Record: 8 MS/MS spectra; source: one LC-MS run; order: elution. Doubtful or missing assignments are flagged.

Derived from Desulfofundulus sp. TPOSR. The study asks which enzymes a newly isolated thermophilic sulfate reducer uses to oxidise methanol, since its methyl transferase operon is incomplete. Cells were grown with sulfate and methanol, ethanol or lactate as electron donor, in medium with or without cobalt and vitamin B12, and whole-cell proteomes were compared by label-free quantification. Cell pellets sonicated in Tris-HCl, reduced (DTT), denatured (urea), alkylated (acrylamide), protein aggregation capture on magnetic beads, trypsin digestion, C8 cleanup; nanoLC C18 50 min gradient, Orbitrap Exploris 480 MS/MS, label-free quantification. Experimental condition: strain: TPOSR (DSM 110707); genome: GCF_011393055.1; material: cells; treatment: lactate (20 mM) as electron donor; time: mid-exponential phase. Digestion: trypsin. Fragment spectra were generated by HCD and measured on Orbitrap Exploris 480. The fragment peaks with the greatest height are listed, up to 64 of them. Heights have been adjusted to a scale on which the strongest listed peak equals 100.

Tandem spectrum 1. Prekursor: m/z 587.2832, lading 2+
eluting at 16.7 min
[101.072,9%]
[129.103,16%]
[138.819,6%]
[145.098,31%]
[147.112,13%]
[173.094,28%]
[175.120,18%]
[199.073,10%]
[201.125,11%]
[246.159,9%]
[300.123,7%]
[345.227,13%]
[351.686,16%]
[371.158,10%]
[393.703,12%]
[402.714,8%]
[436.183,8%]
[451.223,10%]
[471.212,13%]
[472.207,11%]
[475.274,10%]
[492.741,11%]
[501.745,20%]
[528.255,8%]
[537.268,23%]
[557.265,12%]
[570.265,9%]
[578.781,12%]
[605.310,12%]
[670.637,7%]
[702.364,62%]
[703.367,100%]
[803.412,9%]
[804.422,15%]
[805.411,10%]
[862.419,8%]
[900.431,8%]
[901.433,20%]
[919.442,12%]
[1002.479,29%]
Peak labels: y1 +R = 175.120, y2 +A = 246.159, y3 +V = 345.227, y5 +ME = 605.310, y6 +P = 702.364, y6(2+) = 351.686, y7 +T = 803.412, y8 +D[Dehydrated] = 900.431, b2 +TA = 173.094, b4 +TD[Dehydrated] = 371.158, b5 +T = 472.207, a2 = 145.098, internal TD[Dehydrated]T = 300.123, internal PMEVA = 528.255
Assignment: TATD[Dehydrated]TPMEVAR
Confidence: leaning
Not ruled out: TAT[Dehydrated]DTPMEVAR (doubtful)

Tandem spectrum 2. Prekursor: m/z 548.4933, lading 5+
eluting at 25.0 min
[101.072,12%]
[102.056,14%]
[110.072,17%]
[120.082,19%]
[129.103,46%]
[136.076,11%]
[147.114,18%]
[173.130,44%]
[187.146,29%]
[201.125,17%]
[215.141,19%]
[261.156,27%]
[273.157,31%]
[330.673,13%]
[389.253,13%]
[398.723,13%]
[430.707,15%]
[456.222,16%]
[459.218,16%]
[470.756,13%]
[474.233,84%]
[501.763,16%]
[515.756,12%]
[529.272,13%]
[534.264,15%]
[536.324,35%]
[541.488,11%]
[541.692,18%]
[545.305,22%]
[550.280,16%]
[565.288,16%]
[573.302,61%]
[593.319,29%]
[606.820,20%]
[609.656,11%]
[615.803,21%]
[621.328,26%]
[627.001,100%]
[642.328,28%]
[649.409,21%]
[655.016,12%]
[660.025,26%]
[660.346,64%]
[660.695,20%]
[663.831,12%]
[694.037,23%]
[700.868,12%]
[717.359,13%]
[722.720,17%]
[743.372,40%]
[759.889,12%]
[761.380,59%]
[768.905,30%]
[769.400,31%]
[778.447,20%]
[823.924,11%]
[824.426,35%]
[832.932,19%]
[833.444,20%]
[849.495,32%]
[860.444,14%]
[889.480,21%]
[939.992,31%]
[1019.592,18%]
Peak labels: y1 +K = 147.114, y2 +N = 261.156, y3 +K = 389.253, y4 +F = 536.324, y5 +L = 649.409, y17(3+) = 660.025, y19(3+) +ST = 722.720, b4 = 474.233, b5 +V = 573.302, b6(2+) +S = 330.673, b7 +T = 761.380, y1-H2O = 129.103, b4-H2O = 456.222, b6-H2O = 642.328, b7-H2O = 743.372, a5 = 545.305, immonium Q = 101.072, immonium E = 102.056, immonium H = 110.072, immonium F = 120.082
Assignment: SRETVSTATLQHNHE[Methyl]GLAE[Methyl]LFKNK
Confidence: fairly confident
Not ruled out: SR[Methyl]E[Methyl]TVSTATLQHNHEGLAELFKNK (doubtful)
Chemical formula: C118H192N36O39

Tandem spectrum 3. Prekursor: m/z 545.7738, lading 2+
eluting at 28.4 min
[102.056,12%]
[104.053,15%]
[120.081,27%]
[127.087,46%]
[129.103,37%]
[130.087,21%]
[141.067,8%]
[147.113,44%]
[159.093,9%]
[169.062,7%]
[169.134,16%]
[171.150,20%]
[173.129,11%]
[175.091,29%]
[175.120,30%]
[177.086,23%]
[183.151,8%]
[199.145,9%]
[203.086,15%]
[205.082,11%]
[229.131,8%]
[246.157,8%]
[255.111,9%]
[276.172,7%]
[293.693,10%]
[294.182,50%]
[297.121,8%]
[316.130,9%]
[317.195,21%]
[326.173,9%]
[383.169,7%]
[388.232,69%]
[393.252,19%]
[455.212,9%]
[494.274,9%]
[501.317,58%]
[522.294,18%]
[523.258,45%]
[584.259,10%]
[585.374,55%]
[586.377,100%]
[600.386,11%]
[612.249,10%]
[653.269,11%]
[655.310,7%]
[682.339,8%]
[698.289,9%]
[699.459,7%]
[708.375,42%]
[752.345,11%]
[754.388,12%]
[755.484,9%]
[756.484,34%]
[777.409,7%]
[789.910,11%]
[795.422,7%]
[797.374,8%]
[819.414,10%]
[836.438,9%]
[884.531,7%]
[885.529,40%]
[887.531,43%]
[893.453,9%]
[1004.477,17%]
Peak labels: y1 +K = 147.113, y2 +F = 294.182, y3 +V = 393.252, y4 +E = 522.294, y5 +W = 708.375, y6 +Q = 836.438, y7 +G = 893.453, b3 +NT[Dehydrated]G = 255.111, b4 +Q = 383.169, b6 +WE = 698.289, y1-H2O = 129.103, y1-NH3 = 130.087, y2-H2O = 276.172, y6-NH3 = 819.414, immonium E = 102.056, immonium F = 120.081, immonium W = 159.093
Assignment: NT[Dehydrated]GQWEVFK
Confidence: fairly confident
Chemical formula: C51H71N13O14
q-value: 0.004

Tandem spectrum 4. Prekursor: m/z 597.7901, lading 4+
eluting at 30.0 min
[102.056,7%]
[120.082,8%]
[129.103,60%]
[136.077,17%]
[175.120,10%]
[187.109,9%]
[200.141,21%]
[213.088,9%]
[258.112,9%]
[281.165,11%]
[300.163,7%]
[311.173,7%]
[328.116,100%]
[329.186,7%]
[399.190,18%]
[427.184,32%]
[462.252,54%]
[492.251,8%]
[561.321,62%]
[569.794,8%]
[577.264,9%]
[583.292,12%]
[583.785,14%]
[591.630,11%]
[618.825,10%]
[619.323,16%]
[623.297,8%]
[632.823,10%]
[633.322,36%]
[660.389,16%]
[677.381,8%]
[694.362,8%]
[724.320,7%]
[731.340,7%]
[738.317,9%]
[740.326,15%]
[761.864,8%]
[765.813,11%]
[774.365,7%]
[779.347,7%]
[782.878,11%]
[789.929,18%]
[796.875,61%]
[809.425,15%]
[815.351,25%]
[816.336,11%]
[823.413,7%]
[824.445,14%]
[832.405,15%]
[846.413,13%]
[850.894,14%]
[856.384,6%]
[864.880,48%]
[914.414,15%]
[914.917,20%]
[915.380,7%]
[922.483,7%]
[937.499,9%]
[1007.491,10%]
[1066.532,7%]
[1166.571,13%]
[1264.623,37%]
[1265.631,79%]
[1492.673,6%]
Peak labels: y1 +R = 175.120, y4 +GMV = 462.252, y5 +V = 561.321, y5(2+) = 281.165, y6 +V = 660.389, y14(2+) = 761.864, b2 +AK = 200.141, b3 +E = 329.186, b4 +Y = 492.251, b5 +M = 623.297, b6 +D = 738.317, b10(2+) = 583.292, b11 +V = 1264.623, b11(2+) = 632.823, b14(2+) +PD[Cation:Ca]D = 815.351, b15(2+) +V = 864.880, b16(2+) +V = 914.414, b3-H2O = 311.173, b15-NH3(2+) = 856.384, immonium E = 102.056, immonium Y = 136.077, b16(2+)+i = 914.917
Assignment: AKEYMDKGELVPDDVVVGMVR, carrying a calcium ion in place of two protons (+37.947 Da) at an undetermined site
Confidence: fairly confident

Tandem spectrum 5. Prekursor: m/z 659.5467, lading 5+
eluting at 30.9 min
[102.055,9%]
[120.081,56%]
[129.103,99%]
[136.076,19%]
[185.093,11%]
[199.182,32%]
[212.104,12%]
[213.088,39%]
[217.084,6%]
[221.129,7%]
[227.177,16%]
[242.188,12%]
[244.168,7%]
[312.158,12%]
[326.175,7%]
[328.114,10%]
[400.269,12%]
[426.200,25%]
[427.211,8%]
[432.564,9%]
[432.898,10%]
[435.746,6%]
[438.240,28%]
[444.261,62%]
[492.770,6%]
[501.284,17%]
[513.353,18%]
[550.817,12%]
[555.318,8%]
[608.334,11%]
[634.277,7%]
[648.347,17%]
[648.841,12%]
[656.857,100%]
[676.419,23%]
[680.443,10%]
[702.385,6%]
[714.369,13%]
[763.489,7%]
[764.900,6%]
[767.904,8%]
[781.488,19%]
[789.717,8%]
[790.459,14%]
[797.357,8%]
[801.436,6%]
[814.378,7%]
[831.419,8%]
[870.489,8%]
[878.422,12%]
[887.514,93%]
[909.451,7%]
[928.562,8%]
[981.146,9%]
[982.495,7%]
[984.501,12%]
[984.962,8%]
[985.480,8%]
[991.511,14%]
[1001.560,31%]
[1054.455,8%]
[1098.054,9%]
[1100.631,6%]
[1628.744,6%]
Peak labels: y2 +PK = 244.168, y3 +R = 400.269, y4 +I = 513.353, y5 +Y = 676.419, y6 +N = 790.459, y7 +P = 887.514, y7(2+) = 444.261, y8 +N = 1001.560, y8(2+) = 501.284, y9 +V = 1100.631, y9(2+) = 550.817, y10(2+) +D = 608.334, y11(2+) +P = 656.857, y11(3+) = 438.240, y12(2+) +D = 714.369, y13(2+) +T = 764.900, y16(2+) +GMT = 909.451, b6 = 680.443, b7 +T = 781.488, b8 +F = 928.562, b17(2+) = 991.511, y1-H2O = 129.103, y7-NH3 = 870.489, y7-NH3(2+) = 435.746, y8-NH3(2+) = 492.770, y11-NH3(2+) = 648.347, b17-H2O(2+) = 982.495, internal DP-CO = 185.093, internal NP = 212.104, internal DP = 213.088, internal TD = 217.084, internal LK = 242.188, internal PDV = 312.158, internal DPD = 328.114, internal PDVN = 426.200, immonium E = 102.055, immonium F = 120.081, immonium Y = 136.076
Assignment: VLKPLD[Methyl]TFEQYKGMTTDPDVNPNYIRPK
Confidence: tentative
Not ruled out: VLK[Methyl]PLDTFEQYKGMTTDPDVNPNYIRPK (doubtful)

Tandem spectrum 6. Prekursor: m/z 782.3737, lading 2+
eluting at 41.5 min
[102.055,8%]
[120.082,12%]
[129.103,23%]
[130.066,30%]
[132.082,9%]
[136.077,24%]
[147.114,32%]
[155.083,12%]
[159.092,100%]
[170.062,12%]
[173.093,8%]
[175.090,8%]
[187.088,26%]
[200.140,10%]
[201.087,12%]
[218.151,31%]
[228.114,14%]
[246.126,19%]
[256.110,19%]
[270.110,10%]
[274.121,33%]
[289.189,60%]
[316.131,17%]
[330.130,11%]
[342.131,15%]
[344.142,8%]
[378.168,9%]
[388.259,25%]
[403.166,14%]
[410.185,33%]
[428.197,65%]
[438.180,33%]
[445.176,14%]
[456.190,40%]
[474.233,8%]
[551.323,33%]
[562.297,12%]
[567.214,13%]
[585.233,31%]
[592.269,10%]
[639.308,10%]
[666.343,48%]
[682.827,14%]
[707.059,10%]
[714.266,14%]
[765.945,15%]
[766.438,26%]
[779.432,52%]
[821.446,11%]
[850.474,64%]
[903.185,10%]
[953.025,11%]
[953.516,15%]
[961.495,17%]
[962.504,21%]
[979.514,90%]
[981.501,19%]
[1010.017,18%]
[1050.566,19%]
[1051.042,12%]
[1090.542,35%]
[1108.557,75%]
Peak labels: y1 +K = 147.114, y2 +A = 218.151, y3 +A = 289.189, y4 +V = 388.259, y5 +Y = 551.323, y6 +D = 666.343, y7 +L = 779.432, y8 +A = 850.474, y9 +E = 979.514, y10 +E = 1108.557, b2 +EA = 201.087, b3 +S[Dehydrated] = 270.110, b4 +W = 456.190, b5 +E = 585.233, b6 +E = 714.266, y1-H2O = 129.103, y2-H2O = 200.140, y9-H2O = 961.495, y10-H2O = 1090.542, y11-NH3(2+) = 639.308, b4-H2O = 438.180, b5-H2O = 567.214, a1 = 102.055, a2 = 173.093, a4 = 428.197, internal S[Dehydrated]W-CO = 228.114, internal S[Dehydrated]W = 256.110, internal WE = 316.131, internal EEA = 330.130, internal DYV = 378.168, internal WEE = 445.176, immonium Y = 136.077, immonium W = 159.092
Assignment: EAS[Dehydrated]WEEALDYVAAK
Confidence: leaning

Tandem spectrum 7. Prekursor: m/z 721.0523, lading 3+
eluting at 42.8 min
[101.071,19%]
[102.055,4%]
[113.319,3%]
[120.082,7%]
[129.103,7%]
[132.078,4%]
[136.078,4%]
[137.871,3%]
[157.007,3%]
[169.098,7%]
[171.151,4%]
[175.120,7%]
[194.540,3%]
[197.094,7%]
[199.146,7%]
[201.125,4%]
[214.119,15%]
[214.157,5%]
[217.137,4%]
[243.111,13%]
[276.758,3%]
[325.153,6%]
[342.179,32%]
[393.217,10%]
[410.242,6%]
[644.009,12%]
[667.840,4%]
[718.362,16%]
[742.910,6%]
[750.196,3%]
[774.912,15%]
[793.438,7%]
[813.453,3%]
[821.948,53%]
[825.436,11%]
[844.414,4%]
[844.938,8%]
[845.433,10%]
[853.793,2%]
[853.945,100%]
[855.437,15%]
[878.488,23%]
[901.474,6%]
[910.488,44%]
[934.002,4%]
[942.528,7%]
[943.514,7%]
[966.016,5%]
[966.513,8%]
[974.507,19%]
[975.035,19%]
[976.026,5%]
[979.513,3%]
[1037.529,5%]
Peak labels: y1 +R = 175.120, y11(2+) = 667.840, y12(2+) +T = 718.362, y13(2+) +L = 774.912, y14(2+) +T = 825.436, y15(2+) +G = 853.945, y16(2+) +I = 910.488, y17(2+) +Q = 974.507, b2 +VN = 214.119, b3 +Q = 342.179, y7-NH3 = 845.433, y13-CH4SO(2+) = 742.910, y14-CH4SO(2+) = 793.438, y15-CH4SO(2+) = 821.948, y15-H2O(2+) = 844.938, y16-CH4SO(2+) = 878.488, y16-H2O(2+) = 901.474, y17-NH3(2+) = 966.016, b2-NH3 = 197.094, b3-NH3 = 325.153, internal NQ = 243.111, immonium Q = 101.071, immonium E = 102.055, y17-NH3(2+)+i = 966.513
Assignment: VNQIGTLTETLEAID[Methyl]M[Oxidation]ARR
Confidence: doubtful
Not ruled out: VNQIGTLTETLEAIDM[Oxidation]AR[Methyl]R (doubtful)

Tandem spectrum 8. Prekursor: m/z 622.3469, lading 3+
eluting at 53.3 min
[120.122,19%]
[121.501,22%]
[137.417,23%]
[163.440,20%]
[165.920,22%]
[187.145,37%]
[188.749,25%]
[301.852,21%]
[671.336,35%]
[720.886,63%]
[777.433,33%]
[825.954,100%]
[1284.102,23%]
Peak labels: nothing assigned
Assignment: not identified